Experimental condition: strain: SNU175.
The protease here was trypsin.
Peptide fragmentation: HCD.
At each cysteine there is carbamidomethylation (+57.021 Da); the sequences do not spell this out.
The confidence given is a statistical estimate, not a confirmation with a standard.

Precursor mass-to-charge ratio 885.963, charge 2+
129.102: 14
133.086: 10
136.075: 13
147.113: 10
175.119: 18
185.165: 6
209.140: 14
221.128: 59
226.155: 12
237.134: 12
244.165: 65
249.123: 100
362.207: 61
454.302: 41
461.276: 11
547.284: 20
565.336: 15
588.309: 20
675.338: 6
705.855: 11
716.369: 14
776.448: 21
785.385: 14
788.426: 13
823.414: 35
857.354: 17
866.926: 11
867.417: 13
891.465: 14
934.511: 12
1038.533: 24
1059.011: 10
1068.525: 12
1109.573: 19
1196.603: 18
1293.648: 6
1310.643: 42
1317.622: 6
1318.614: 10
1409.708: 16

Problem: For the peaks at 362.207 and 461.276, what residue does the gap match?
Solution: Subtraction gives 99.069, which matches the residue mass of valine (V) (99.068).

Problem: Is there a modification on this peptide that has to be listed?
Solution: No reportable modification.

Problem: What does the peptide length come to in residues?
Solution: 16 amino acid residues.

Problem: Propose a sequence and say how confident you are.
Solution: TFLVNSAFDGHQPLPK
Probability: 99%

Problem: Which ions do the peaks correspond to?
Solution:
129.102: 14 y1-H2O
133.086: 10 n/a
136.075: 13 n/a
147.113: 10 y1
175.119: 18 n/a
185.165: 6 n/a
209.140: 14 n/a
221.128: 59 a2
226.155: 12 y2-H2O
237.134: 12 n/a
244.165: 65 y2
249.123: 100 b2
362.207: 61 b3
454.302: 41 y4
461.276: 11 b4
547.284: 20 n/a
565.336: 15 y5-NH3
588.309: 20 n/a
675.338: 6 n/a
705.855: 11 n/a
716.369: 14 n/a
776.448: 21 y7
785.385: 14 n/a
788.426: 13 n/a
823.414: 35 n/a
857.354: 17 n/a
866.926: 11 n/a
867.417: 13 n/a
891.465: 14 y8
934.511: 12 n/a
1038.533: 24 y9
1059.011: 10 n/a
1068.525: 12 n/a
1109.573: 19 y10
1196.603: 18 y11
1293.648: 6 n/a
1310.643: 42 y12
1317.622: 6 b12
1318.614: 10 n/a
1409.708: 16 y13

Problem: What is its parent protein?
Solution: RB-associated KRAB zinc finger protein (RBAK, Q9NYW8), residues 519 to 534.

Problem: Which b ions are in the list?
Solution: b2, b3, b4 and b12.

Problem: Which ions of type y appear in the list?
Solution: y1, y2, y4, y7, y8, y9, y10, y11, y12 and y13.

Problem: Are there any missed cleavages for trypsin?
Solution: It has none.